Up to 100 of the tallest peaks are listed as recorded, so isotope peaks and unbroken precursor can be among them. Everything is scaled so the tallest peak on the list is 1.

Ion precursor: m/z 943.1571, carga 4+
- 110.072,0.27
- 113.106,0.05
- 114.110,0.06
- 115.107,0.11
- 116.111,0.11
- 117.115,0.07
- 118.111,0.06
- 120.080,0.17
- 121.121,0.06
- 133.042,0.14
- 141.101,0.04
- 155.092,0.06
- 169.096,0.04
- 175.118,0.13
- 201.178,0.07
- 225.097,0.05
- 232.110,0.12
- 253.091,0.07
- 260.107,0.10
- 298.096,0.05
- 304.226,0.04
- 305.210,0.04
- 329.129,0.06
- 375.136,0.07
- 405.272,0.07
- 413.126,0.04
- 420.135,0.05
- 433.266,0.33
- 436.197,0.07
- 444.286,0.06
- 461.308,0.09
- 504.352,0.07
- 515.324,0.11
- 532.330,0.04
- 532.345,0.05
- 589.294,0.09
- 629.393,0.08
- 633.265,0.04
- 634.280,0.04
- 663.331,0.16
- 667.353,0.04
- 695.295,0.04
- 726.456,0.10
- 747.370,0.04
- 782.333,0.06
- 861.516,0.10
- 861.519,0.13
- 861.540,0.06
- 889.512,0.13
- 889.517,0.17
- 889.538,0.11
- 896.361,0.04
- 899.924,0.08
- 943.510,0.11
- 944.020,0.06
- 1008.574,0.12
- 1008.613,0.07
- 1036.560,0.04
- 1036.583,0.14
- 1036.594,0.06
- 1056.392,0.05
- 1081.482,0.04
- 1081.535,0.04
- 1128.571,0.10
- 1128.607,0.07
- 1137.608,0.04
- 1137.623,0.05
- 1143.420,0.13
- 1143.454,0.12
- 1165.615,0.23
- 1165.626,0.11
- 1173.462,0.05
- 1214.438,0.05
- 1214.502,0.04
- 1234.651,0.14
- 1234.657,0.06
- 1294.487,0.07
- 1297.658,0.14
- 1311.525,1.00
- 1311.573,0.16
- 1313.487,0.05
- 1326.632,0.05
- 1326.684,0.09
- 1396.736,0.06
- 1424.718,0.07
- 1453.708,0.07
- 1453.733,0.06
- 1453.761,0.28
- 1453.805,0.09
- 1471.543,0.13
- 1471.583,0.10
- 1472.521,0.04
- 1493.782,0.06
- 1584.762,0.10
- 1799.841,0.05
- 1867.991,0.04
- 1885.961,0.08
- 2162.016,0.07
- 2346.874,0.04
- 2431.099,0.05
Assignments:
1311.525 → y11
110.072 → immonium H
889.517 → b5
663.331 → b8(2+)
1036.583 → b6
133.042 → immonium C(cam)
1471.543 → y12
1143.420 → y9
175.118 → y1
861.519 → a5
232.110 → int. C(+57.02)V-28
115.107 → reporter
1165.626 → b7
116.111 → reporter
515.324 → b2-17
726.456 → b4
1584.762 → b10
260.107 → int. C(+57.02)V
461.308 → b1
629.393 → b3
899.924 → b12(2+)
253.091 → int. DH
504.352 → a2
2162.016 → b15
1424.718 → b9
436.197 → y3
117.115 → reporter
1294.487 → y11-17
114.110 → reporter
121.121 → reporter
329.129 → int. C(+57.02)PA
782.333 → y6
118.111 → reporter
1396.736 → a9
298.096 → int. HC(+57.02)
1056.392 → y8
532.345 → b2
420.135 → int. C(+57.02)VC(+57.02)
225.097 → int. DH-28
1173.462 → y19(2+)
1214.438 → y20-17(2+)
113.106 → reporter
896.361 → y7
169.096 → int. AP
305.210 → cleaved tag
695.295 → y5
634.280 → int. PPYFE
141.101 → int. AP-28
1081.482 → b15(2+)
Proposed peptide: (+304.21)-RAPPYFEC(+57.02)VC(+57.02)VDTFDHC(+57.02)PASC(+57.02)NSC(+57.02)VC(+57.02)TR [99%]
Mods: an iTRAQ 8-plex tag on the N-terminus, carbamidomethylation on C8, carbamidomethylation on C10, carbamidomethylation on C17, carbamidomethylation on C21, carbamidomethylation on C24 and carbamidomethylation on C26 | Chemical formula: C149[13C]7H237N46[15N]O50S6 | Calculated monoisotopic mass: 3768.5977 Da | Precursor mass error: +0.4 ppm | Bond coverage: 21 of 27 | Order not fixed by the main ion series: V11-D12, T13-D15, P18-A19, C24-V25, C26-T27

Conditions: The sample was obtained from Arachis hypogaea. Experimental condition: run type: fraction series; material: shell; extract: high-pH reversed-phase peptide fraction; itraq channels: mixed treatment conditions. Proteins were digested with trypsin. Note that the instrument was TripleTOF 5600.